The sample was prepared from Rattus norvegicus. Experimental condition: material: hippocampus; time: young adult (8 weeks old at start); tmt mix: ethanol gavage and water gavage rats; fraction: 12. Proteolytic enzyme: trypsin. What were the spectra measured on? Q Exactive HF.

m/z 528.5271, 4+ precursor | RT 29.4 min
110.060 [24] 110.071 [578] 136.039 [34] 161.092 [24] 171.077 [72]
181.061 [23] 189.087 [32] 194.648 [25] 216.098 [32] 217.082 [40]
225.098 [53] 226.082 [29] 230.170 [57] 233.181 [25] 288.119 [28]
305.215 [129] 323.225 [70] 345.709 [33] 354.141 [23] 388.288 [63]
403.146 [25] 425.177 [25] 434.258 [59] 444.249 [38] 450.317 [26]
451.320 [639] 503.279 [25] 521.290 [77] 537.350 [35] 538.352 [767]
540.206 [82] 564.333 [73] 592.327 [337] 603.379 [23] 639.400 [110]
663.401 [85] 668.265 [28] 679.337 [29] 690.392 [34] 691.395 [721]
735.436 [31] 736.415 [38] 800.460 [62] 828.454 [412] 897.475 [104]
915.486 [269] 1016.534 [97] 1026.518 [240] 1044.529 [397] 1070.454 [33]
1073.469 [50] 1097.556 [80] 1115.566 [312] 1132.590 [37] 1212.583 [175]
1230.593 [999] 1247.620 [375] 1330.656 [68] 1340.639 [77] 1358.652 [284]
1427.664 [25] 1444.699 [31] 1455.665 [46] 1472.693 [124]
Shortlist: {"(+304.21)-ESAVHSEADQNTSK(+304.21)": 0.99}
Formula: C75[13C]14H145N21[15N]4O33; Theoretical neutral mass: 2110.0788 Da; Mass error: +0.2 ppm; Share of listed intensity explained: 87%; Bond coverage: 13 of 13; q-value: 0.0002; Order not shown by the fragments: none
Fragment annotation:
- y1, 451.320
- y2, 538.352
- y3, 639.400
- b1, 434.258
- b2, 521.290
- b3, 592.327
- b4, 691.395
- b5, 828.454
- b6, 915.486
- b7, 1044.529
- b8, 1115.566
- b9, 1230.593
- b10, 1358.652
- b11, 1472.693
- y4-H2O, 735.436
- y4-NH3, 736.415
- b2-H2O, 503.279
- b6-H2O, 897.475
- b7-H2O, 1026.518
- b8-H2O, 1097.556
- b9-H2O, 1212.583
- b10-H2O, 1340.639
- b11-NH3, 1455.665
- a3, 564.333
- a4, 663.401
- a5, 800.460
- a7, 1016.534
- a10, 1330.656
- a11, 1444.699
- int. TS-CO, 161.092
- int. TS-H2O, 171.077
- int. TS, 189.087
- int. NT, 216.098
- int. SE, 217.082
- int. HS, 225.098
- int. SEA, 288.119
- int. HSE, 354.141
- int. SEAD, 403.146
- int. HSEA, 425.177
- immonium H, 110.071
- intact tag, 305.215